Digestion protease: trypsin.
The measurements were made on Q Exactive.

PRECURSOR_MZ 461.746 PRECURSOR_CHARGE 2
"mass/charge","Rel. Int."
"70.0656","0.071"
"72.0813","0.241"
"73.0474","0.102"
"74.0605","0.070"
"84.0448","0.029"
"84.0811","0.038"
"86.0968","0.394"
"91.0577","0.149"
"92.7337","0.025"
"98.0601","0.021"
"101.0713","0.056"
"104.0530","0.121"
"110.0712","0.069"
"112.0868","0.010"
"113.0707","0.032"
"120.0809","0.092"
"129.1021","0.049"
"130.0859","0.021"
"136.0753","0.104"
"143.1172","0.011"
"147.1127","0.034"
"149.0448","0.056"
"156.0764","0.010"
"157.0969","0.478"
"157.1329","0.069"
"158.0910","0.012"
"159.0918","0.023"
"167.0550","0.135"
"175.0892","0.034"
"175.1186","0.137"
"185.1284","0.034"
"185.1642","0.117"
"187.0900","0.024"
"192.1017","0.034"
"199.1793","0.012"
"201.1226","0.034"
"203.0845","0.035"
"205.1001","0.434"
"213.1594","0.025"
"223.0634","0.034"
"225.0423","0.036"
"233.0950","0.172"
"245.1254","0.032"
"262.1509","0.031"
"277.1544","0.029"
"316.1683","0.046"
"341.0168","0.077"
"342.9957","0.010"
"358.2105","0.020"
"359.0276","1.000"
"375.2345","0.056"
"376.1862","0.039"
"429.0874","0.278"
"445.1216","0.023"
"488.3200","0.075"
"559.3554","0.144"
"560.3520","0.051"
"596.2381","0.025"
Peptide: TMMALLSR
Probability: 99%
Alternative assignments: none
PTMs: none
Molecular formula: C38H71N11O11S2
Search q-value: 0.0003
Precursor neutral mass: 921.477 Da
Peak annotations:
74.0605  a1
86.0968  imm L/I
104.0530  imm M
112.0868  imm R-NH3
158.0910  y1-NH3
175.1186  y1
205.1001  a2
233.0950  b2
245.1254  y2-NH3
262.1509  y2
316.1683  internal MAL
358.2105  y3-NH3
375.2345  y3
488.3200  y4
559.3554  y5